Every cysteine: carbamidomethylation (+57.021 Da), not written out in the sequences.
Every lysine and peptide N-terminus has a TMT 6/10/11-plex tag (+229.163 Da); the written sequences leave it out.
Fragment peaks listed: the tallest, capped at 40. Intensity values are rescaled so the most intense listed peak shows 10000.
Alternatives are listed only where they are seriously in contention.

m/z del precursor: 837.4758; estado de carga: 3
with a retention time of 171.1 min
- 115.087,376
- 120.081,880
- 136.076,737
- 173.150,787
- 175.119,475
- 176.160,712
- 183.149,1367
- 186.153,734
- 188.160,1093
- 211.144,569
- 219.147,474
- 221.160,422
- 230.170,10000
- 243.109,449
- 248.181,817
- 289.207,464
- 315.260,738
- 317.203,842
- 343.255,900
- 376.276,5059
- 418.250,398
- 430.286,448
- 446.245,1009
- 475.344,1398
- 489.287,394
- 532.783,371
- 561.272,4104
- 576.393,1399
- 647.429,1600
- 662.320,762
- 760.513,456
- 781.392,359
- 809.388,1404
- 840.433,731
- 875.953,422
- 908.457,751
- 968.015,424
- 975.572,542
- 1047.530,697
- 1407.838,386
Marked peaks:
- immonium F, 120.081
- immonium Y, 136.076
- internal PI-CO, 183.149
- internal PI, 211.144
- whole tag, 230.170
- internal AGN, 243.109
- a1, 289.207
- b1, 317.203
- y1, 376.276
- a2, 418.250
- b2, 446.245
- y2, 475.344
- b7²⁺, 532.783
- b3, 561.272
- y3, 576.393
- y4, 647.429
- b4, 662.320
- y5, 760.513
- a5, 781.392
- b5, 809.388
- b13²⁺, 840.433
- b14²⁺, 875.953
- b6, 908.457
- b16²⁺, 968.015
- y16²⁺, 975.572
- b7-NH3, 1047.530
Peptide matches:
1. SEDTFVRPIYAGNALATVK (prob. 0.65)
2. SEDTFVRPIYAGNAIATVK (prob. 0.30)
Leucine and isoleucine cannot be told apart here.

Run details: Taxon: Emiliania huxleyi. Digestion: trypsin. For these measurements the instrument was Q Exactive HF and fragmentation was done by HCD.